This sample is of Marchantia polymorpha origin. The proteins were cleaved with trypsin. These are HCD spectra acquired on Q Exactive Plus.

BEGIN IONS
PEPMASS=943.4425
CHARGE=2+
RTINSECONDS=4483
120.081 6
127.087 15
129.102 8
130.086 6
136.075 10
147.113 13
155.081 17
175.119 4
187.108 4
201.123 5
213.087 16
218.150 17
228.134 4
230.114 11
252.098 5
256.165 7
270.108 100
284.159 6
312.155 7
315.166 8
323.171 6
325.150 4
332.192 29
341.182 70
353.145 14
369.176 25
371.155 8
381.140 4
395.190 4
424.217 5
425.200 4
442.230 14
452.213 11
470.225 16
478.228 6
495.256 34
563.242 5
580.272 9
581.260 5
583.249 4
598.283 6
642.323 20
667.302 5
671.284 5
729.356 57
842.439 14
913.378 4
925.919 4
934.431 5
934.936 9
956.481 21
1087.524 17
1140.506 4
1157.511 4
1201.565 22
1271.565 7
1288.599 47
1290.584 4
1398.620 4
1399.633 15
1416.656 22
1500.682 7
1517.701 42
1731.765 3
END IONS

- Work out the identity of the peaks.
  y1 at 147.113, y2 at 218.150, y3 at 332.192, y4 at 495.256, y5 at 642.323, y6 at 729.356, y7 at 842.439, y8 at 956.481, y9 at 1087.524, y10 at 1201.565, y11 at 1288.599, y12 at 1416.656, y13 at 1517.701, b2 at 155.081, b3 at 270.108, b4 at 369.176, b5 at 470.225, b6 at 598.283, y1-H2O at 129.102, y1-NH3 at 130.086, y2-NH3 at 201.123, y3-NH3 at 315.166, y4-NH3 at 478.228, y11-NH3 at 1271.565, y12-NH3 at 1399.633, y13-NH3 at 1500.682, b3-H2O at 252.098, b5-H2O at 452.213, b6-H2O at 580.272, b6-NH3 at 581.260, b7-H2O at 667.302, b9-NH3 at 913.378, b11-NH3 at 1140.506, a2 at 127.087, a4 at 341.182, a5 at 442.230, p-H2O 2+ at 934.431, int(PD) at 213.087, int(NI) at 228.134, int(TQ) at 230.114, int(PDV) at 312.155, imm. F at 120.081, imm. Y at 136.075, p-H2O 2+ M+1 at 934.936

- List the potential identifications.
  #1 GPDVTQSNMNISFYNAK (99%)